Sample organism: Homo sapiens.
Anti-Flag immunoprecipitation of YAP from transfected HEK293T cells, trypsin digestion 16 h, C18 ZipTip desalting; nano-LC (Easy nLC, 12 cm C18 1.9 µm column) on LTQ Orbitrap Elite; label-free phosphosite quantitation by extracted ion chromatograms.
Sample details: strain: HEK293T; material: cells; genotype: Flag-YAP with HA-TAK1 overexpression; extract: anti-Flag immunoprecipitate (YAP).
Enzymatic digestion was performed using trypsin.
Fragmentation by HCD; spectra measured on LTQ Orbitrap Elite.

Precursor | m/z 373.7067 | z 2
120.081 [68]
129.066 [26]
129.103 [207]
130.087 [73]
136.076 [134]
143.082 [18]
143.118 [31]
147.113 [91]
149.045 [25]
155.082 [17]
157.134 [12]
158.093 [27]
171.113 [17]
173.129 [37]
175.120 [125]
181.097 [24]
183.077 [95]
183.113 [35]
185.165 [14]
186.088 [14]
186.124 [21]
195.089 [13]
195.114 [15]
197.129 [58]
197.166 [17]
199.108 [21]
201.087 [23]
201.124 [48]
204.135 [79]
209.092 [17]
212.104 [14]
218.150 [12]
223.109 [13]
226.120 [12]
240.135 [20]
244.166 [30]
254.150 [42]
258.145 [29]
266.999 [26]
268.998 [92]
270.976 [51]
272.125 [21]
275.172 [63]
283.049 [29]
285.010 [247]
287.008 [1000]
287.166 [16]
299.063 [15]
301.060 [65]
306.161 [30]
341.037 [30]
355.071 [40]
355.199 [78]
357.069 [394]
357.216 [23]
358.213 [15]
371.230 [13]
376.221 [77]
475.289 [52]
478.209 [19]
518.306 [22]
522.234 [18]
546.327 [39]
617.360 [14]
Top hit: [+42.0106]-SAAVTAGK
Confidence: 95%
Modified residues: acetylation on the N-terminus | Theoretical neutral mass: 745.3970 Da | Precursor mass error: +2.4 ppm | Cleavages seen: 7 of 7 | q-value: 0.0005 | Source protein: Serine/threonine-protein kinase PLK1 (PLK1, P53350) | Residues: 2-9 | Observed mass: 745.399 Da | Residues whose order the peaks leave open: none
Identified fragments: 129.10 y1-18 | 130.09 y1-17 | 147.11 y1 | 183.08 b2-18 | 186.12 y2-18 | 201.09 b2 | 204.14 y2 | 258.15 y3-17 | 272.13 b3 | 275.17 y3 | 358.21 y4-18 | 376.22 y4 | 475.29 y5 | 546.33 y6 | 617.36 y7